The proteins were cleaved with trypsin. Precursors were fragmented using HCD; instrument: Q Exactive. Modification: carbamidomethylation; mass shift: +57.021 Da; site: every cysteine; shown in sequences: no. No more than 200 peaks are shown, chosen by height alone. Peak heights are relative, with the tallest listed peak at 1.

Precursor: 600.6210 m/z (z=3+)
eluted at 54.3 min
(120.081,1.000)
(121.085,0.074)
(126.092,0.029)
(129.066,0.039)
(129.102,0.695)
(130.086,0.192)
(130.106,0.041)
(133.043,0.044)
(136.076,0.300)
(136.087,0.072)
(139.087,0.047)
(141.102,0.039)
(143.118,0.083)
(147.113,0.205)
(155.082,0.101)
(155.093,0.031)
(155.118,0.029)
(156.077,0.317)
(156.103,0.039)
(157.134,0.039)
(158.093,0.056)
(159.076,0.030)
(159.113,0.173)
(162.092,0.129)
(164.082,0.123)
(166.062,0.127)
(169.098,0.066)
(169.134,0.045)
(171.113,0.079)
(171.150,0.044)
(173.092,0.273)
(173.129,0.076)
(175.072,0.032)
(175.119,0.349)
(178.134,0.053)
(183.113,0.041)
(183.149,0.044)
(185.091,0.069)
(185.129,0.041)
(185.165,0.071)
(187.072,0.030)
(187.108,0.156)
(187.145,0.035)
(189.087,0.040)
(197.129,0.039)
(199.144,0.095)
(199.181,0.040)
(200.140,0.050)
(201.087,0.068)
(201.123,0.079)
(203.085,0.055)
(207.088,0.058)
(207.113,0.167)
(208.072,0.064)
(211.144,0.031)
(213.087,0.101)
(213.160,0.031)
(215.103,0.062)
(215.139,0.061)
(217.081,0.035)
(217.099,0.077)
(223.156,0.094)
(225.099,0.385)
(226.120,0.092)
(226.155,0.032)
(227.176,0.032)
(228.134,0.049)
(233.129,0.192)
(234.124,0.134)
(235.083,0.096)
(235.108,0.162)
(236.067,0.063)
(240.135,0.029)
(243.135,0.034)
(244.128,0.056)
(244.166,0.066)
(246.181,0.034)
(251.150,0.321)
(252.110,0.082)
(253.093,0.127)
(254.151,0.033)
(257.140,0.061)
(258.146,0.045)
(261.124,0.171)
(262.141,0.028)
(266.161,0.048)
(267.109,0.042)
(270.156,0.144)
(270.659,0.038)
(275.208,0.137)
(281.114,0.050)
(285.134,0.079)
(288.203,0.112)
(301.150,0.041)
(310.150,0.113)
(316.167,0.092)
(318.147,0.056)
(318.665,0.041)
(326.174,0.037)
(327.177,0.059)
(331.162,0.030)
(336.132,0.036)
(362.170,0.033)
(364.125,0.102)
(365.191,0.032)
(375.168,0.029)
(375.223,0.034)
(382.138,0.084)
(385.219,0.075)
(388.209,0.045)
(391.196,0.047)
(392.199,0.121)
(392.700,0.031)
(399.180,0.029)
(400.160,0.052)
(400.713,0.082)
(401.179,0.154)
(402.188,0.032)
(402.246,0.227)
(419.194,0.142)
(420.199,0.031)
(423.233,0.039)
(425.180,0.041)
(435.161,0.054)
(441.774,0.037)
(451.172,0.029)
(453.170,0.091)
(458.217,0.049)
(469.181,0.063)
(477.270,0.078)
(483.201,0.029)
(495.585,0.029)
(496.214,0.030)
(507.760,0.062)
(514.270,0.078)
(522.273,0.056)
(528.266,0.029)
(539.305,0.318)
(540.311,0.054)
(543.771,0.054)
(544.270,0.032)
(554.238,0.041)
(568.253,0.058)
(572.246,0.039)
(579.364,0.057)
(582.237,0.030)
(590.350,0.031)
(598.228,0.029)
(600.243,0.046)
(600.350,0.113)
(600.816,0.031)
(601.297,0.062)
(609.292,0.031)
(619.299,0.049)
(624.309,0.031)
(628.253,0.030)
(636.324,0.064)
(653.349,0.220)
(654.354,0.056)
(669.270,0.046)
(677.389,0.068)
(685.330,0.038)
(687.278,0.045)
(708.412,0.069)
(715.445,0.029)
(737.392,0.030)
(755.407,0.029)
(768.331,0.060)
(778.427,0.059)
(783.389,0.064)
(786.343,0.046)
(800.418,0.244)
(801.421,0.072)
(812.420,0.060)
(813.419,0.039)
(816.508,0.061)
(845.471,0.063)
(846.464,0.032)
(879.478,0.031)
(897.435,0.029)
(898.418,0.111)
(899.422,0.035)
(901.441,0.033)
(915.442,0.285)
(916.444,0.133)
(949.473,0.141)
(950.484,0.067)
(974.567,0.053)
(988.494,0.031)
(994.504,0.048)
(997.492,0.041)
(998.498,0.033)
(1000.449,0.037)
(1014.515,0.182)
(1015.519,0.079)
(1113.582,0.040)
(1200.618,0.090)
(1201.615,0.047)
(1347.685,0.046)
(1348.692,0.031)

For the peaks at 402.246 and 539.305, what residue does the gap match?
For a gap of 137.059, the match is histidine (H), with residue mass 137.059.

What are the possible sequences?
{"AEDHFSVVDFNHNIR": "almost certain"}

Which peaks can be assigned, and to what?
y1 175.119 | y2 288.203 | y3 402.246 | y4 539.305 | y4^2 270.156 | y5 653.349 | y5^2 327.177 | y6 800.418 | y6^2 400.713 | y7 915.442 | y8 1014.515 | y8^2 507.760 | y9 1113.582 | y10 1200.618 | y11 1347.685 | y12^3 495.585 | b2 201.087 | b4 453.170 | b6 687.278 | b7 786.343 | y1-17 158.093 | y3-17 385.219 | y5-17 636.324 | y5-17^2 318.665 | y6-17 783.389 | y6-17^2 392.199 | y7-18 897.435 | y7-17 898.418 | y8-17 997.492 | b4-18 435.161 | b5-18 582.237 | b6-18 669.270 | b7-18 768.331 | a2 173.092 | a4 425.180 | int VDF 362.170 | int EDH-18 364.125 | int HNI 365.191 | int EDH 382.138 | int FNH 399.180 | int DHF 400.160 | Imm-F 120.081 | Imm-F isotope 121.085 | y4^2 isotope 270.659 | y6-17^2 isotope 392.700 | y4 isotope 540.311 | y5 isotope 654.354 | y6 isotope 801.421 | y7-17 isotope 899.422 | y7 isotope 916.444 | y8-17 isotope 998.498 | y8 isotope 1015.519 | y10 isotope 1201.615 | y11 isotope 1348.692